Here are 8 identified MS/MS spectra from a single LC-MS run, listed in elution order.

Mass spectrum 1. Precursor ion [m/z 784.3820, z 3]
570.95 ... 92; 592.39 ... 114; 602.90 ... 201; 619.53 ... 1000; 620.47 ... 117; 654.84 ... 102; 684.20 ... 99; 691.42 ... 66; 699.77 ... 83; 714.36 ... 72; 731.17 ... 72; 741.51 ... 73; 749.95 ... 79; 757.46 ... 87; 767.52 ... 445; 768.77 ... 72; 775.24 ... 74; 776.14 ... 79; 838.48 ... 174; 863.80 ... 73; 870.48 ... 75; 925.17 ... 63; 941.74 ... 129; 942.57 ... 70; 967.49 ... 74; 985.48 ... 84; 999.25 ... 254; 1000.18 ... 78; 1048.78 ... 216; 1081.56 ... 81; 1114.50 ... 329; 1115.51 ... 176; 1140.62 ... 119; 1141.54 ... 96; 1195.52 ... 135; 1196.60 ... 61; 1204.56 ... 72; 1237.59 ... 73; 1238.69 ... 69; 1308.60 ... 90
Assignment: [+42.0106]-SEEKQILDEPPPSYESLYGK
Chance of being right: 90%
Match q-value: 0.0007
Neutral mass: 2350.124 Da
Order not fixed by the main ion series: S1-I6, P12-K20
Peak identities:
570.95 ... 92 (y10 2+); 592.39 ... 114 (?); 602.90 ... 201 (?); 619.53 ... 1000 (y11 2+); 620.47 ... 117 (?); 654.84 ... 102 (b11 2+); 684.20 ... 99 (y12 2+); 691.42 ... 66 (?); 699.77 ... 83 (?); 714.36 ... 72 (?); 731.17 ... 72 (?); 741.51 ... 73 (?); 749.95 ... 79 (?); 757.46 ... 87 (b6); 767.52 ... 445 (?); 768.77 ... 72 (?); 775.24 ... 74 (?); 776.14 ... 79 (?); 838.48 ... 174 (?); 863.80 ... 73 (?); 870.48 ... 75 (b7); 925.17 ... 63 (?); 941.74 ... 129 (?); 942.57 ... 70 (?); 967.49 ... 74 (b8-H2O); 985.48 ... 84 (b8); 999.25 ... 254 (?); 1000.18 ... 78 (?); 1048.78 ... 216 (?); 1081.56 ... 81 (?); 1114.50 ... 329 (b9); 1115.51 ... 176 (b9 iso1); 1140.62 ... 119 (y10); 1141.54 ... 96 (y10 iso1); 1195.52 ... 135 (?); 1196.60 ... 61 (?); 1204.56 ... 72 (?); 1237.59 ... 73 (y11); 1238.69 ... 69 (y11 iso1); 1308.60 ... 90 (b11)

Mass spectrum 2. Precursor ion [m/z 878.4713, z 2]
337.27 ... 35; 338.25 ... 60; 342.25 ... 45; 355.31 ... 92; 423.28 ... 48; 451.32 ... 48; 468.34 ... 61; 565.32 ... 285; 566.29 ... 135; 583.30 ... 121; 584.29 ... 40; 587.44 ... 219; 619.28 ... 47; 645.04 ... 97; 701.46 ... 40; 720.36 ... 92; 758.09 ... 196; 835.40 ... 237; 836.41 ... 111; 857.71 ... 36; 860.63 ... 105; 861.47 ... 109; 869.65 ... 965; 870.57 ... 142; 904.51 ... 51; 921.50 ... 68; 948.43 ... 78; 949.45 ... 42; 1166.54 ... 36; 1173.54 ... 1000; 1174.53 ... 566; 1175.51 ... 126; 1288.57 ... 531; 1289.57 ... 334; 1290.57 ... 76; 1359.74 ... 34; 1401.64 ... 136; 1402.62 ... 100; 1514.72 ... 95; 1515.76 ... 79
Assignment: QILIDPQIDTNMNLK
Chance of being right: 99%
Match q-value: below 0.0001
Neutral mass: 1754.928 Da
Order not fixed by the main ion series: Q1-I2, P6-Q7, N11-K15
Peak identities:
337.27 ... 35 (b3-H2O); 338.25 ... 60 (b3-NH3); 342.25 ... 45 (?); 355.31 ... 92 (b3); 423.28 ... 48 (?); 451.32 ... 48 (b4-NH3); 468.34 ... 61 (b4); 565.32 ... 285 (b5-H2O); 566.29 ... 135 (?); 583.30 ... 121 (b5); 584.29 ... 40 (b5 iso1); 587.44 ... 219 (y10 2+); 619.28 ... 47 (y5); 645.04 ... 97 (y11 2+); 701.46 ... 40 (y12 2+); 720.36 ... 92 (y6); 758.09 ... 196 (y13 2+); 835.40 ... 237 (y7); 836.41 ... 111 (y7 iso1); 857.71 ... 36 (?); 860.63 ... 105 (?); 861.47 ... 109 (?); 869.65 ... 965 (precursor-H2O 2+); 870.57 ... 142 (?); 904.51 ... 51 (b8-NH3); 921.50 ... 68 (b8); 948.43 ... 78 (y8); 949.45 ... 42 (y8 iso1); 1166.54 ... 36 (?); 1173.54 ... 1000 (y10); 1174.53 ... 566 (y10 iso1); 1175.51 ... 126 (?); 1288.57 ... 531 (y11); 1289.57 ... 334 (y11 iso1); 1290.57 ... 76 (?); 1359.74 ... 34 (?); 1401.64 ... 136 (y12); 1402.62 ... 100 (y12 iso1); 1514.72 ... 95 (y13); 1515.76 ... 79 (y13 iso1)

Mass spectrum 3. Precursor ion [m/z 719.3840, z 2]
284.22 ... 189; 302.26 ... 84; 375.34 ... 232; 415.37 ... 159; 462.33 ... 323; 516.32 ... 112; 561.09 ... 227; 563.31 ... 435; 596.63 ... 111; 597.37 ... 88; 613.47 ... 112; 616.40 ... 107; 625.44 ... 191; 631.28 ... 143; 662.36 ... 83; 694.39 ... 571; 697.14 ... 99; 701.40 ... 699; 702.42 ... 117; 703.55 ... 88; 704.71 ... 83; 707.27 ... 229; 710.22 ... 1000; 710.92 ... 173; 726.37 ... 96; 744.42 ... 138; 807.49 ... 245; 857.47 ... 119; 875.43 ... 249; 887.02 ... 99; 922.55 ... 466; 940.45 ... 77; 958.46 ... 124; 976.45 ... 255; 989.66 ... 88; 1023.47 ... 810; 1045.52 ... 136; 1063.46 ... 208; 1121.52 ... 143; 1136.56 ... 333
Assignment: STIITDIMTSSLR
Chance of being right: 99%
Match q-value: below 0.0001
Neutral mass: 1436.753 Da
Order not fixed by the main ion series: S1-T2, S11-R13
Peak identities:
284.22 ... 189 (b3-H2O); 302.26 ... 84 (b3); 375.34 ... 232 (y3); 415.37 ... 159 (b4); 462.33 ... 323 (y4); 516.32 ... 112 (b5); 561.09 ... 227 (?); 563.31 ... 435 (y5); 596.63 ... 111 (?); 597.37 ... 88 (?); 613.47 ... 112 (?); 616.40 ... 107 (?); 625.44 ... 191 (y11 2+); 631.28 ... 143 (b6); 662.36 ... 83 (?); 694.39 ... 571 (y6); 697.14 ... 99 (?); 701.40 ... 699 (?); 702.42 ... 117 (?); 703.55 ... 88 (?); 704.71 ... 83 (?); 707.27 ... 229 (?); 710.22 ... 1000 (precursor-H2O 2+); 710.92 ... 173 (?); 726.37 ... 96 (b7-H2O); 744.42 ... 138 (b7); 807.49 ... 245 (y7); 857.47 ... 119 (b8-H2O); 875.43 ... 249 (b8); 887.02 ... 99 (?); 922.55 ... 466 (y8); 940.45 ... 77 (?); 958.46 ... 124 (b9-H2O); 976.45 ... 255 (b9); 989.66 ... 88 (?); 1023.47 ... 810 (y9); 1045.52 ... 136 (b10-H2O); 1063.46 ... 208 (b10); 1121.52 ... 143 (?); 1136.56 ... 333 (y10)

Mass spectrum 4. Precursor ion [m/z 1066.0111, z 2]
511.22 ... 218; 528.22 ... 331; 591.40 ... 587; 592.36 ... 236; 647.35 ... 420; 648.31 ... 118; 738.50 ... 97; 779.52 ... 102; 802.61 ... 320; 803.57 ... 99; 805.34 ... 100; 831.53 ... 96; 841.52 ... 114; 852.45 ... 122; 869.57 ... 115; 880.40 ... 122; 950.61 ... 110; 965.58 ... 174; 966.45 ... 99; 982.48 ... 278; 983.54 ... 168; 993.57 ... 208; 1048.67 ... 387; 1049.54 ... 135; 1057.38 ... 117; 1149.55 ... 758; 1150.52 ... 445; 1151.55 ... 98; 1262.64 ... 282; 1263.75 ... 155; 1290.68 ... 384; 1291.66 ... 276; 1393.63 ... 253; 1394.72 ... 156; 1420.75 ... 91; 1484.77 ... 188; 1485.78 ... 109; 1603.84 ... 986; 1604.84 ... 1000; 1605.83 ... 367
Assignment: NADNIPLMIGNM[+15.9949]AIGNWDR
Chance of being right: 90%
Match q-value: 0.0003
Neutral mass: 2130.008 Da
Order not fixed by the main ion series: N1-I5, P6-L7, G10-M12, A13-I14, G15-R19
Peak identities:
511.22 ... 218 (b5-NH3); 528.22 ... 331 (b5); 591.40 ... 587 (?); 592.36 ... 236 (?); 647.35 ... 420 (y5); 648.31 ... 118 (y5 iso1); 738.50 ... 97 (b7); 779.52 ... 102 (?); 802.61 ... 320 (y14 2+); 803.57 ... 99 (?); 805.34 ... 100 (?); 831.53 ... 96 (y7); 841.52 ... 114 (a8); 852.45 ... 122 (b8-NH3); 869.57 ... 115 (b8); 880.40 ... 122 (?); 950.61 ... 110 (?); 965.58 ... 174 (b9-NH3); 966.45 ... 99 (b9-NH3 iso1); 982.48 ... 278 (b9); 983.54 ... 168 (b9 iso1); 993.57 ... 208 (?); 1048.67 ... 387 (?); 1049.54 ... 135 (?); 1057.38 ... 117 (?); 1149.55 ... 758 (y10); 1150.52 ... 445 (y10 iso1); 1151.55 ... 98 (?); 1262.64 ... 282 (y11); 1263.75 ... 155 (y11 iso1); 1290.68 ... 384 (?); 1291.66 ... 276 (?); 1393.63 ... 253 (y12); 1394.72 ... 156 (y12 iso1); 1420.75 ... 91 (?); 1484.77 ... 188 (b14); 1485.78 ... 109 (b14 iso1); 1603.84 ... 986 (y14); 1604.84 ... 1000 (y14 iso1); 1605.83 ... 367 (?)

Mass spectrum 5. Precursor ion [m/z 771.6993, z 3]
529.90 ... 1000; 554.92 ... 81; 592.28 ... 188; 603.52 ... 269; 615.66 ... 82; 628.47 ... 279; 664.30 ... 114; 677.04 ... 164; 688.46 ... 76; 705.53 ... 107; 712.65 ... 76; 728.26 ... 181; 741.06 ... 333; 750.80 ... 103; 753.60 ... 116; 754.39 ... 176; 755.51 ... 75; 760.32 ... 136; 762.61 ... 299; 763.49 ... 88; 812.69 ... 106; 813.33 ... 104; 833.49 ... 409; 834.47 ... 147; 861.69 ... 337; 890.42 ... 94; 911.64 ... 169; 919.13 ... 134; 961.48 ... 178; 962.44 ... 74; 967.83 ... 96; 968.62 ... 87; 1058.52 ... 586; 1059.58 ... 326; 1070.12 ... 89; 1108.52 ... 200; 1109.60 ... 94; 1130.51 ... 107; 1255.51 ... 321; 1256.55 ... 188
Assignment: IYAEDPSNAFM[+15.9949]PGAGPLDYLR
Chance of being right: 90%
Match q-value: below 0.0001
Neutral mass: 2312.076 Da
Order not fixed by the main ion series: I1-E4, S7-N8, A9-F10, P12-G13, G15-L20
Peak identities:
529.90 ... 1000 (y10 2+); 554.92 ... 81 (b10 2+); 592.28 ... 188 (b5); 603.52 ... 269 (y11 2+); 615.66 ... 82 (?); 628.47 ... 279 (b11 2+); 664.30 ... 114 (?); 677.04 ... 164 (y12 2+ or b12 2+); 688.46 ... 76 (?); 705.53 ... 107 (b13 2+); 712.65 ... 76 (y13 2+); 728.26 ... 181 (?); 741.06 ... 333 (b14 2+); 750.80 ... 103 (?); 753.60 ... 116 (?); 754.39 ... 176 (?); 755.51 ... 75 (?); 760.32 ... 136 (b15-H2O 2+ or y14-H2O 2+); 762.61 ... 299 (?); 763.49 ... 88 (?); 812.69 ... 106 (?); 813.33 ... 104 (y15 2+); 833.49 ... 409 (y7); 834.47 ... 147 (y7 iso1); 861.69 ... 337 (y16 2+); 890.42 ... 94 (b8); 911.64 ... 169 (?); 919.13 ... 134 (y17 2+); 961.48 ... 178 (y9 or b9); 962.44 ... 74 (?); 967.83 ... 96 (?); 968.62 ... 87 (?); 1058.52 ... 586 (y10); 1059.58 ... 326 (y10 iso1); 1070.12 ... 89 (b20 2+); 1108.52 ... 200 (b10); 1109.60 ... 94 (b10 iso1); 1130.51 ... 107 (?); 1255.51 ... 321 (b11); 1256.55 ... 188 (b11 iso1)

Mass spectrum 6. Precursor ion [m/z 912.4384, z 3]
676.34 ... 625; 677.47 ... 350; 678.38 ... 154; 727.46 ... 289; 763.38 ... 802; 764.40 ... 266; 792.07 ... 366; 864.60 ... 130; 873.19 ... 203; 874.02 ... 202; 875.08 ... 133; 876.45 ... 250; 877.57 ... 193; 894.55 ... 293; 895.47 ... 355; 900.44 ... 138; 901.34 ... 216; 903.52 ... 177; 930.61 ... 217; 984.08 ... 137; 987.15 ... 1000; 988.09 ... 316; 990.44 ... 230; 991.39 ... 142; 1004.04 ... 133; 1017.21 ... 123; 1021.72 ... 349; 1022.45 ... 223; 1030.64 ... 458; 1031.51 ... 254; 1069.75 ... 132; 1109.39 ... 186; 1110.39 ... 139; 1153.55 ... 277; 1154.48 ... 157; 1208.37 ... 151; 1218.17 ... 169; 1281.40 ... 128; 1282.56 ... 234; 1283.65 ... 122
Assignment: [-17.0265]-QFHNMKPNAVGFVEYNLSPFEQR
Chance of being right: 90%
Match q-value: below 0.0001
Neutral mass: 2734.293 Da
Order not fixed by the main ion series: Q1-K6, P7-V13, P19-Q22
Peak identities:
676.34 ... 625 (y5); 677.47 ... 350 (y5 iso1); 678.38 ... 154 (?); 727.46 ... 289 (b13 2+); 763.38 ... 802 (y6); 764.40 ... 266 (y6 iso1); 792.07 ... 366 (b14 2+); 864.60 ... 130 (b15-H2O 2+); 873.19 ... 203 (?); 874.02 ... 202 (?); 875.08 ... 133 (?); 876.45 ... 250 (y7); 877.57 ... 193 (?); 894.55 ... 293 (?); 895.47 ... 355 (?); 900.44 ... 138 (?); 901.34 ... 216 (?); 903.52 ... 177 (?); 930.61 ... 217 (b16 2+); 984.08 ... 137 (y17 2+); 987.15 ... 1000 (b17 2+); 988.09 ... 316 (?); 990.44 ... 230 (y8); 991.39 ... 142 (y8 iso1); 1004.04 ... 133 (?); 1017.21 ... 123 (?); 1021.72 ... 349 (?); 1022.45 ... 223 (?); 1030.64 ... 458 (b18 2+); 1031.51 ... 254 (?); 1069.75 ... 132 (?); 1109.39 ... 186 (?); 1110.39 ... 139 (?); 1153.55 ... 277 (y9); 1154.48 ... 157 (y9 iso1); 1208.37 ... 151 (?); 1218.17 ... 169 (?); 1281.40 ... 128 (b22 2+); 1282.56 ... 234 (y10); 1283.65 ... 122 (y10 iso1)

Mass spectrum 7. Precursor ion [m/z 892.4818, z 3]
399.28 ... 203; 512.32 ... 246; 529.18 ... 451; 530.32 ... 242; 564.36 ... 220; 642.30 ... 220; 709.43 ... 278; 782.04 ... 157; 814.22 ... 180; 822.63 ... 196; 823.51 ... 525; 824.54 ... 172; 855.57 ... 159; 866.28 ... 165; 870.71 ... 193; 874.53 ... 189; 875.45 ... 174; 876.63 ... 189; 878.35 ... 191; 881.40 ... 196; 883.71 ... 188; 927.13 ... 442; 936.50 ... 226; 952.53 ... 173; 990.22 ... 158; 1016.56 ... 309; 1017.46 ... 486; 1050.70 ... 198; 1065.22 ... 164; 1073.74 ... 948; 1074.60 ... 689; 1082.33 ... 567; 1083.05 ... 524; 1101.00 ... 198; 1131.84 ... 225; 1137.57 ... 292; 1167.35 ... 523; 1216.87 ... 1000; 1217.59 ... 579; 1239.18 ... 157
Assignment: VWLLPEEDNLSELSNLNPVVAVPK
Chance of being right: 90%
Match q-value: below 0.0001
Neutral mass: 2674.424 Da
Order not fixed by the main ion series: V1-L3, P5-L13, P18-V20, P23-K24
Peak identities:
399.28 ... 203 (b3); 512.32 ... 246 (b4); 529.18 ... 451 (?); 530.32 ... 242 (?); 564.36 ... 220 (?); 642.30 ... 220 (?); 709.43 ... 278 (y7); 782.04 ... 157 (?); 814.22 ... 180 (?); 822.63 ... 196 (?); 823.51 ... 525 (y8); 824.54 ... 172 (y8 iso1); 855.57 ... 159 (?); 866.28 ... 165 (?); 870.71 ... 193 (b15 2+); 874.53 ... 189 (?); 875.45 ... 174 (?); 876.63 ... 189 (?); 878.35 ... 191 (?); 881.40 ... 196 (?); 883.71 ... 188 (?); 927.13 ... 442 (b16 2+); 936.50 ... 226 (y9); 952.53 ... 173 (?); 990.22 ... 158 (?); 1016.56 ... 309 (?); 1017.46 ... 486 (?); 1050.70 ... 198 (y10); 1065.22 ... 164 (?); 1073.74 ... 948 (?); 1074.60 ... 689 (?); 1082.33 ... 567 (?); 1083.05 ... 524 (y20 2+); 1101.00 ... 198 (?); 1131.84 ... 225 (b20 2+); 1137.57 ... 292 (y11); 1167.35 ... 523 (b21 2+); 1216.87 ... 1000 (b22 2+); 1217.59 ... 579 (?); 1239.18 ... 157 (?)

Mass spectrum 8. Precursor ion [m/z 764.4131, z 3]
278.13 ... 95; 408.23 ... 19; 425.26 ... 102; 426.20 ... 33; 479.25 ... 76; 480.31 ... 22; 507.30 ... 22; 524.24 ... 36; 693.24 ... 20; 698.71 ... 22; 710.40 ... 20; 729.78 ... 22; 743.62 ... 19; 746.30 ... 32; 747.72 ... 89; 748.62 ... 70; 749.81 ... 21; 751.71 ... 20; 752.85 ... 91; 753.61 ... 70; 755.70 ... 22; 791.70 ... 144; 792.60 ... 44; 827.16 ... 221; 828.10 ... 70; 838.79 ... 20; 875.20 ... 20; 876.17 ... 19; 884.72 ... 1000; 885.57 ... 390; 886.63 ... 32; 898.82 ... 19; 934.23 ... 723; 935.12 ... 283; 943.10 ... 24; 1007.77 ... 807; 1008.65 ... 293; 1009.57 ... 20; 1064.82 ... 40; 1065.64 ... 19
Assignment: YNFVDASPAVIQELLNEIKK
Chance of being right: 90%
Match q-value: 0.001
Protein: UspA domain-containing protein (A0A8W8MRT0)
Neutral mass: 2290.217 Da
Order not fixed by the main ion series: Y1-N2, P8-K20
Peak identities:
278.13 ... 95 (b2); 408.23 ... 19 (?); 425.26 ... 102 (b3); 426.20 ... 33 (b3 iso1); 479.25 ... 76 (?); 480.31 ... 22 (?); 507.30 ... 22 (b4-NH3); 524.24 ... 36 (b4); 693.24 ... 20 (?); 698.71 ... 22 (?); 710.40 ... 20 (b6); 729.78 ... 22 (?); 743.62 ... 19 (?); 746.30 ... 32 (?); 747.72 ... 89 (y13 2+); 748.62 ... 70 (?); 749.81 ... 21 (?); 751.71 ... 20 (?); 752.85 ... 91 (?); 753.61 ... 70 (?); 755.70 ... 22 (?); 791.70 ... 144 (y14 2+); 792.60 ... 44 (?); 827.16 ... 221 (y15 2+); 828.10 ... 70 (?); 838.79 ... 20 (?); 875.20 ... 20 (?); 876.17 ... 19 (?); 884.72 ... 1000 (y16 2+); 885.57 ... 390 (?); 886.63 ... 32 (?); 898.82 ... 19 (?); 934.23 ... 723 (y17 2+); 935.12 ... 283 (?); 943.10 ... 24 (?); 1007.77 ... 807 (y18 2+); 1008.65 ... 293 (?); 1009.57 ... 20 (?); 1064.82 ... 40 (?); 1065.64 ... 19 (?)

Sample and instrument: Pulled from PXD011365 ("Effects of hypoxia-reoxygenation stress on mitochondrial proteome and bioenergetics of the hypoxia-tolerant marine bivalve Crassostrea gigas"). The analysed material came from Magallana gigas. Sample details: material: gill mitochondria; extract: phosphoprotein-enriched mitochondrial proteins. The digest was prepared with trypsin. These are CID spectra. MS2 resolution: low (0.5 m/z tolerance).